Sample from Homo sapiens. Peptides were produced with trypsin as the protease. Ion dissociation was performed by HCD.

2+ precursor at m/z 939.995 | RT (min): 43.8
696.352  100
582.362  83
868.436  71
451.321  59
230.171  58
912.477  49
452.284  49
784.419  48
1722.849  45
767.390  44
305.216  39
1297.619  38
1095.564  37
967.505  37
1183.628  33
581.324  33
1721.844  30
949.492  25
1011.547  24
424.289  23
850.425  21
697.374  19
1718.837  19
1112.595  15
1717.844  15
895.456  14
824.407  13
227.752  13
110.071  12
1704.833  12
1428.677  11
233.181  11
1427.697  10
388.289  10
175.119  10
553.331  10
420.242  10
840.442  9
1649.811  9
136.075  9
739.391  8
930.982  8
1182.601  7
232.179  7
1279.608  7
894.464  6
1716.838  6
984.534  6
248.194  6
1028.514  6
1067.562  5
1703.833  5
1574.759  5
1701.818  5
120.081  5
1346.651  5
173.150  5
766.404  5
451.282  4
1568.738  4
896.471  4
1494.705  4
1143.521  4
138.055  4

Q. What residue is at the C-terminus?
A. Lysine, written K.

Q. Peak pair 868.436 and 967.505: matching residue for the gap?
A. Taking the difference yields 99.069, in agreement with valine (V), residue mass 99.068.

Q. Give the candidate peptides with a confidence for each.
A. [TMTpro]-FEDATVQSDMK[TMTpro] (very strong, 99%)

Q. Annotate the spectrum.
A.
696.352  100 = b_3
582.362  83 = y_2
868.436  71 = b_5
451.321  59 = y_1
230.171  58 = n/a
912.477  49 = y_5
452.284  49 = b_1
784.419  48 = y_4
1722.849  45 = n/a
767.390  44 = b_4
305.216  39 = cleaved tag
1297.619  38 = b_9
1095.564  37 = b_7
967.505  37 = b_6
1183.628  33 = y_8
581.324  33 = b_2
1721.844  30 = n/a
949.492  25 = b_6-H2O
1011.547  24 = y_6
424.289  23 = a_1
850.425  21 = b_5-H2O
697.374  19 = n/a
1718.837  19 = n/a
1112.595  15 = y_7
1717.844  15 = n/a
895.456  14 = y_5-NH3
824.407  13 = n/a
227.752  13 = n/a
110.071  12 = n/a
1704.833  12 = n/a
1428.677  11 = b_10
233.181  11 = n/a
1427.697  10 = y_10
388.289  10 = n/a
175.119  10 = n/a
553.331  10 = a_2
420.242  10 = n/a
840.442  9 = a_5
1649.811  9 = n/a
136.075  9 = n/a
739.391  8 = a_4
930.982  8 = parent-H2O++
1182.601  7 = b_8
232.179  7 = n/a
1279.608  7 = b_9-H2O
894.464  6 = y_5-H2O
1716.838  6 = n/a
984.534  6 = n/a
248.194  6 = n/a
1028.514  6 = n/a
1067.562  5 = a_7
1703.833  5 = n/a
1574.759  5 = n/a
1701.818  5 = n/a
120.081  5 = imm F
1346.651  5 = n/a
173.150  5 = n/a
766.404  5 = y_4-H2O
451.282  4 = n/a
1568.738  4 = n/a
896.471  4 = n/a
1494.705  4 = n/a
1143.521  4 = n/a
138.055  4 = n/a

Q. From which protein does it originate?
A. Heat shock-related 70 kDa protein 2 (HSPA2, P54652), residues 79 to 89.